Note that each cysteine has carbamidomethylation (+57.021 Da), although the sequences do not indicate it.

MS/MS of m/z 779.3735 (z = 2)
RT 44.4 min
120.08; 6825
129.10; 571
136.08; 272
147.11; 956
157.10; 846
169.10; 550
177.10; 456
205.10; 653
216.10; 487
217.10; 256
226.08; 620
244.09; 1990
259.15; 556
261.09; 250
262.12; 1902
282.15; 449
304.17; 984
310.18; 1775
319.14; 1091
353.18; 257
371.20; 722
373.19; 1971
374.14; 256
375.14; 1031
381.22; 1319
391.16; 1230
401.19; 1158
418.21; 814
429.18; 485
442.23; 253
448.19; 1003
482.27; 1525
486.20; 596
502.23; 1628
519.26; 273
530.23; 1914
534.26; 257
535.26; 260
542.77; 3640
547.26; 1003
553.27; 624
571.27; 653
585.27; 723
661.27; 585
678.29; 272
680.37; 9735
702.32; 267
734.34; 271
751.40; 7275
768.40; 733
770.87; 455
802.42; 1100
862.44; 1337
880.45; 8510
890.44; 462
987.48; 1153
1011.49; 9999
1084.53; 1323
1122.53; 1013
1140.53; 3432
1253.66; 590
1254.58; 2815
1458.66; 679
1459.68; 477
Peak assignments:
* 147.11 = y1
* 310.18 = y2
* 381.22 = y3
* 482.27 = y4
* 680.37 = y6
* 751.40 = y7
* 880.45 = y8
* 1011.49 = y9
* 1140.53 = y10
* 1254.58 = y11
* 1458.66 = y13
* 157.10 = b2
* 304.17 = b3
* 418.21 = b4
* 547.26 = b5
* 678.29 = b6
* 862.44 = y8-H2O
* 1122.53 = y10-H2O
* 401.19 = b4-NH3
* 530.23 = b5-NH3
* 661.27 = b6-NH3
* 129.10 = a2
* 519.26 = a5
* 770.87 = p-NH3^2
* 169.10 = int(AP)
* 177.10 = int(GF-CO)
* 205.10 = int(GF)
* 216.10 = int(NE-CO)
* 226.08 = int(NE-H2O)
* 244.09 = int(NE)
* 261.09 = int(EM)
* 262.12 = int(FN)
* 319.14 = int(GFN)
* 371.20 = int(APTT)
* 375.14 = int(NEM)
* 391.16 = int(FNE)
* 448.19 = int(GFNE)
* 534.26 = int(PTTAY)
* 120.08 = imm. F
* 136.08 = imm. Y
First choice: VGFNEMEAPTTAYK
Match confidence: 99%
Other contenders: none
PTMs: none | Protein: Hematopoietic lineage cell-specific protein (HCLS1, P14317) | Organism: Homo sapiens
Probable co-eluting peptide: KISSEAWPPVGTPPSSESEPVR, 3+, precursor 779.74. Ions: b7 802.42, y9 987.48, y10 1084.53, b12 1253.66

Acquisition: Sampled organism(s): Homo sapiens. Ion dissociation was performed by HCD.